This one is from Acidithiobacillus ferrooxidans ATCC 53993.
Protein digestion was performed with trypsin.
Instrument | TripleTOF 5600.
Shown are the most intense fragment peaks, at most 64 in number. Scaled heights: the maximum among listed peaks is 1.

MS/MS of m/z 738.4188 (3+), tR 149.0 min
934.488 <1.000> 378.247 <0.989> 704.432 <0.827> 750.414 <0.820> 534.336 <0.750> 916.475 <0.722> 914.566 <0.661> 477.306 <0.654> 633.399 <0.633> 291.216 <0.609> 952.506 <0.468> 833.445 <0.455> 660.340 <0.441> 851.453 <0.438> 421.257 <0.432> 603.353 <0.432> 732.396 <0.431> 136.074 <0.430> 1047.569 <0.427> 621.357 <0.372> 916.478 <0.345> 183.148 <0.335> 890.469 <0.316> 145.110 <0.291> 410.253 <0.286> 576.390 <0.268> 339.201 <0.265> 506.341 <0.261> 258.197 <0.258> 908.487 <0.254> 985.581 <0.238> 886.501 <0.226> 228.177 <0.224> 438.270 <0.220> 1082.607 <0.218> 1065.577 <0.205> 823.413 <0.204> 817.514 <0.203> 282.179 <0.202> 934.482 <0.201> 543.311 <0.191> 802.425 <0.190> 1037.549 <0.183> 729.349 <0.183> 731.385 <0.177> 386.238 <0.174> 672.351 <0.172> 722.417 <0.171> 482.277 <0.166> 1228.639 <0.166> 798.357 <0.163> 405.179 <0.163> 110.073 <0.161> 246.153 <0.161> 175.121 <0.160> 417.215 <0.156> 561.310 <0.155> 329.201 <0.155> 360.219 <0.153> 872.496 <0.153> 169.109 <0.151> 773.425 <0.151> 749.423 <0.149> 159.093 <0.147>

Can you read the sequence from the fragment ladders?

The precursor's neutral mass is 2212.235 Da, given m/z 738.4188 and charge 3+.

Reading from the C-terminal end, the y series starts at water plus a proton (19.018):
y1 291.216: +272.198 = K(+144.10)
y2 378.247: +87.031 = S
y3 477.306: +99.059 = V
y4 576.390: +99.084 = V
y5 633.399: +57.009 = G
y6 704.432: +71.033 = A
y7 817.514: +113.082 = L/I
y8 914.566: +97.052 = P
MH+ minus the last y ion: 1298.68 = a stretch that the mass alone does not identify

b series, read from the N-terminus, beginning at a proton (1.007):
b1 258.197: +257.190 = L/I with the terminal +144.10
b2 421.257: +163.060 = Y
b3 534.336: +113.079 = L/I
b4 621.357: +87.021 = S
b5 750.414: +129.057 = E
b6 851.453: +101.039 = T
b7 952.506: +101.053 = T
b8 1065.577: +113.071 = L/I
b9 1228.639: +163.062 = Y

Between the cleavages of b 1228.639 and y 914.566, by the precursor mass: 71.04 = A

The spectrum is assigned to [iTRAQ4plex]-LYLSETTLYAPIAGVVSK[iTRAQ4plex], calculated mass 2212.260 Da. The mass differences alone cannot distinguish L from I.

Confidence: almost certain
Matched peaks: 136.074 (imm(Y)), 145.110 (whole tag), 258.197 (b1), 282.179 (API internal), 291.216 (y1), 339.201 (PIAG internal), 378.247 (y2), 421.257 (b2), 438.270 (PIAGV internal), 477.306 (y3), 506.341 (a3), 534.336 (b3), 576.390 (y4), 603.353 (b4-H2O), 621.357 (b4), 633.399 (y5), 704.432 (y6), 722.417 (a5), 732.396 (b5-H2O), 750.414 (b5), 817.514 (y7), 833.445 (b6-H2O), 851.453 (b6), 914.566 (y8), 934.488 (b7-H2O), 952.506 (b7), 1047.569 (b8-H2O), 1065.577 (b8), 1228.639 (b9)